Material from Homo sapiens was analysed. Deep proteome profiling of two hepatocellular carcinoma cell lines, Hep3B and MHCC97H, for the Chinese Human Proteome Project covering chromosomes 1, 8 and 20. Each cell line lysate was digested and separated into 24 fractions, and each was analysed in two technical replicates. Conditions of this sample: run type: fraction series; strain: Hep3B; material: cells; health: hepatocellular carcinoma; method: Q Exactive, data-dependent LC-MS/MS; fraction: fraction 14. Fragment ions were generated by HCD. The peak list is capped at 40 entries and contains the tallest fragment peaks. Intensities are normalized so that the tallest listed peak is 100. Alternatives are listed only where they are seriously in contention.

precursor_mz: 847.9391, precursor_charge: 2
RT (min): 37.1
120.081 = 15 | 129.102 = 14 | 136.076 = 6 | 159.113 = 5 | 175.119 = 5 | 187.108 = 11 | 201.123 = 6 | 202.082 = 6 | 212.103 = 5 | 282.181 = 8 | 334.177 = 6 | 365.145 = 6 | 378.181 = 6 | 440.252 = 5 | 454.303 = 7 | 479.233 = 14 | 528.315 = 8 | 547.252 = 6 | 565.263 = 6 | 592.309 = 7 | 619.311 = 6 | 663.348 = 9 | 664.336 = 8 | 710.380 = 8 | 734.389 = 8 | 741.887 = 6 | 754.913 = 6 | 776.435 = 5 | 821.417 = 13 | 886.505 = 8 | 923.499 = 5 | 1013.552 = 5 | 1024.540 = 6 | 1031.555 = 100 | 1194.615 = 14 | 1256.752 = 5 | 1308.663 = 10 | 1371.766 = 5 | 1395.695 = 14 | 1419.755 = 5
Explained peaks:
| m/z | ion |
|---|---|
| 378.18 | y3 +C(cam)AK |
| 479.23 | y4 +T |
| 592.31 | y5 +L |
| 663.35 | y6 +A |
| 734.39 | y7 +A |
| 821.42 | y8 +S |
| 1031.56 | y10 +PL |
| 1194.62 | y11 +Y |
| 1308.66 | y12 +N |
| 1395.70 | y13 +S |
| 187.11 | b2 +VS |
| 664.34 | b6 |
| 129.10 | y1-18 |
| 201.12 | y2-17 |
| 1013.55 | y10-18 |
| 282.18 | b3-18 |
| 159.11 | a2 |
| 202.08 | int SN |
| 365.15 | int SNY |
| 440.25 | int PLSAA |
| 136.08 | imm(Y) |
Interpretation: VSISNYPLSAALTC(cam)AK
Estimated confidence: 99%
Precursor error: -4.3 ppm | Matched intensity: 69% | Backbone bonds with an ion: 11 of 15 | Protein match: Ribosomal RNA small subunit methyltransferase NEP1 (EMG1, Q92979) | Position in protein: 217-232 | Protein's organism: Homo sapiens | Observed mass: 1693.864 Da | Stretches of unproven order: V1-S2, P7-L8, C14-K16